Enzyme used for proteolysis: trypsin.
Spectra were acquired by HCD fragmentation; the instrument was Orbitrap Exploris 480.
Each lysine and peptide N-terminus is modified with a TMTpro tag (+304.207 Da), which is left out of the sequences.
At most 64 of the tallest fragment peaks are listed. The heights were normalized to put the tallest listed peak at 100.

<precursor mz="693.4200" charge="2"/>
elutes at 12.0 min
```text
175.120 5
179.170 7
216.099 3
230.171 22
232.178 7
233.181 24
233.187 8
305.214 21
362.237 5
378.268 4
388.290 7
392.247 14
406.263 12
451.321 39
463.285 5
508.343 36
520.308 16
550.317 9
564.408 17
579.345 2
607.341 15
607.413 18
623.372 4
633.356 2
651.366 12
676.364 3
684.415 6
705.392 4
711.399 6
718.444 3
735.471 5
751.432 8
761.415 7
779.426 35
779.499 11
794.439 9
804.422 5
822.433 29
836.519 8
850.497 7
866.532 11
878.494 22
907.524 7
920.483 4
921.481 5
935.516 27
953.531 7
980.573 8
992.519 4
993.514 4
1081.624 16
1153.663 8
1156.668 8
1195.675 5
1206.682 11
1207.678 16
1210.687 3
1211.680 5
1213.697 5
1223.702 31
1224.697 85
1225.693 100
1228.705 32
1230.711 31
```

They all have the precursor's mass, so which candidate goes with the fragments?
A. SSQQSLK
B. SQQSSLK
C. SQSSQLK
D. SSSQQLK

Answer: C

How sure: highly likely, 95%
Identified fragments:
451.321,y1
822.433,b5
935.516,b6
305.214,tag ion
564.408,y2
520.308,b2
607.341,b3
392.247,b1
866.532,y5
779.499,y4
794.439,a5
907.524,a6
684.415,prec-18^2+
804.422,b5-18
676.364,b4-18
579.345,a3